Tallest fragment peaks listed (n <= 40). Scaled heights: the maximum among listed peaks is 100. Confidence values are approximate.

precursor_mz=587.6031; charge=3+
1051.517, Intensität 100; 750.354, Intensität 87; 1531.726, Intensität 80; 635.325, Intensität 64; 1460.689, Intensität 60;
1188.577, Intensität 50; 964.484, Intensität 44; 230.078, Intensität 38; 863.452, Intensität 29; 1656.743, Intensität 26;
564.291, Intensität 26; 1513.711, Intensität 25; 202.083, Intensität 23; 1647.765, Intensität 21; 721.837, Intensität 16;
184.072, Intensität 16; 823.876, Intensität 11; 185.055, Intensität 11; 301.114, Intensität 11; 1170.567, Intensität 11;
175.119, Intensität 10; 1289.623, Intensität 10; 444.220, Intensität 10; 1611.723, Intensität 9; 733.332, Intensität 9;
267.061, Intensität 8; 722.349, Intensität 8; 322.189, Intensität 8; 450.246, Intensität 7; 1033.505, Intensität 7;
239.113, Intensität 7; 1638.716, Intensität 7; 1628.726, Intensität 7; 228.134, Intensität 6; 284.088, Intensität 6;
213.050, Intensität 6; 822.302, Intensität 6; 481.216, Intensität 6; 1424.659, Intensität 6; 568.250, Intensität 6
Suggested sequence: NDAGNTHSTIDANQFR (99%)
Formula: C71H109N25O28
Monoisotopic mass: 1759.7874 Da
Mass error: +0.0 ppm
Intensity explained: 80%
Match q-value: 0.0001
Organism: Trichoplusia ni
Observed mass: 1759.787 Da
Order not shown by the fragments: G4-N5, T9-I10
Annotated peaks: y1 (175.119); a2 (202.083); b2-NH3 (213.050); b2 (230.078); internal-TH (239.113); b3-NH3 (284.088); b3 (301.114); y2 (322.189); y3 (450.246); y4 (564.291); y5 (635.325); y13-H2O++ (721.837); y6-NH3 (733.332); y6 (750.354); y15++ (823.876); y8 (964.484); y9-H2O (1033.505); y9 (1051.517); y10-H2O (1170.567); y10 (1188.577); y11 (1289.623); y13 (1460.689); y14-H2O (1513.711); y14 (1531.726)

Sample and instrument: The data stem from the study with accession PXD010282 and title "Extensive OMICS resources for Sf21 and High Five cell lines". Organisms in this study: Spodoptera frugiperda and Trichoplusia ni. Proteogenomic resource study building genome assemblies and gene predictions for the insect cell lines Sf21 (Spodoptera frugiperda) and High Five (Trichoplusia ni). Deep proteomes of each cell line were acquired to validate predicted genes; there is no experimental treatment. Enzymatic digestion was performed using trypsin. The peak lists were processed by MaxQuant, which moves fragments of known charge to their 1+ m/z.